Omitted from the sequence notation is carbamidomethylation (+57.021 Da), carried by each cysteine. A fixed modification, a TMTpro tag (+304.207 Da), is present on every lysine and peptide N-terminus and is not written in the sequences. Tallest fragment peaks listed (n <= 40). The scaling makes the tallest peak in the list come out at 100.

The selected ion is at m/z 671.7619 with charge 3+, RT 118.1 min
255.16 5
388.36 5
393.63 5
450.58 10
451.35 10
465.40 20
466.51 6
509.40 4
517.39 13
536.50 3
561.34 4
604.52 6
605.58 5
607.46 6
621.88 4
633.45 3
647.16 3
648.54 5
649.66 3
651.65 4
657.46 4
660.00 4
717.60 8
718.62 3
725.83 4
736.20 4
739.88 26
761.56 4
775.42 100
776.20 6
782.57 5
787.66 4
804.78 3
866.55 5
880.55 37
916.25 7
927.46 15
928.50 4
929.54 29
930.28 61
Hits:
#1 SVLISLKQAPLVH | 99%
Elemental formula: C81[13C]14H163N19[15N]4O23
Explained intensity: 56%
Protein: Clathrin light chain A (CLTA, P09496)
Position in protein: 236-248
Peak labels: y2 +VH 255.16, y4 +PL 465.40, y5 +A 536.50, b3 +SVL 604.52, b4 +I 717.60, b5 +S 804.78, b8^2 +LKQ 739.88, b9^2 +A 775.42, b11^2 +PL 880.55, b12^2 +V 929.54, b6-H2O^2 450.58, y4 iso1 466.51, b4 iso1 718.62

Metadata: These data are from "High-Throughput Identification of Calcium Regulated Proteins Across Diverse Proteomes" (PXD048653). In terms of species, the sample is from Homo sapiens. Sample details: strain: HEK293T; material: cell lysate, soluble fraction after heating; treatment: thermal gradient 42-62 °C (PISA). Proteins were proteolysed with trypsin. Instrument used: Orbitrap Eclipse. Fragmentation used: CID. Fragments were measured at unit resolution, so match them within 0.5 m/z.